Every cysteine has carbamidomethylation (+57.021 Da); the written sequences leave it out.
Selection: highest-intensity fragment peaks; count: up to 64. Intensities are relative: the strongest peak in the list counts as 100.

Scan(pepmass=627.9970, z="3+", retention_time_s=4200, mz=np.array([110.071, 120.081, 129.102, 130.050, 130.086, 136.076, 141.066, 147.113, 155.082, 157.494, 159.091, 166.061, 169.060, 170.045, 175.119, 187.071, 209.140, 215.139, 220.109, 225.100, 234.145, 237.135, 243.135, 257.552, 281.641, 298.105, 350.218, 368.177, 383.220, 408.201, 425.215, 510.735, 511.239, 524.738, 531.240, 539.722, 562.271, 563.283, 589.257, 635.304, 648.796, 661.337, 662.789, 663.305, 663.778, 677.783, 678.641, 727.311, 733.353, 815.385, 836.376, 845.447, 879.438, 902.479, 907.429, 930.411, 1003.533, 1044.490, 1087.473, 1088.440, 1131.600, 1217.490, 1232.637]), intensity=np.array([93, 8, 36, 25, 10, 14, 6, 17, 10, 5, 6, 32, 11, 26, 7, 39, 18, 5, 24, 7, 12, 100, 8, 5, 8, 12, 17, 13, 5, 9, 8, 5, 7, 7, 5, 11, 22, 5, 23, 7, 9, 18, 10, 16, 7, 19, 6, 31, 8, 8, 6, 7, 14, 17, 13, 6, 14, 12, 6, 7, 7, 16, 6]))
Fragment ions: 175.119 -> y(1); 425.215 -> y(3); 562.271 -> y(4); 281.641 -> y(4)(2+); 661.337 -> y(5); 845.447 -> y(7); 902.479 -> y(8); 1003.533 -> y(9); 1131.600 -> y(10); 1232.637 -> y(11); 237.135 -> b(2); 350.218 -> b(3); 879.438 -> b(7); 209.140 -> a(2); 110.071 -> imm(H); 136.076 -> imm(Y); 159.091 -> imm(W)
Peptide candidates:
1. VHIWNTQTGALVHSYR | 99%
Modifications: none
Matched intensity: 40%
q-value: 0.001
Source protein: F-box-like/WD repeat-containing protein TBL1XR1 (Tbl1xr1, Q8BHJ5)
Species: Mus musculus
Observed mass: 1880.969 Da
Specificity: one end was not made by the enzyme
Order not fixed by the main ion series: V1-H2, W4-N5, A10-L11, S14-Y15

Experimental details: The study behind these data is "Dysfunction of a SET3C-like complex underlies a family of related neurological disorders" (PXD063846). Species: Mus musculus. The sample: strain: Flp-In T-REx 293; material: cells; genotype: TBLR1 knockout; treatment: bait: wild-type TBLR1-mCherry. The digesting enzyme was trypsin. MS/MS fragmentation: HCD.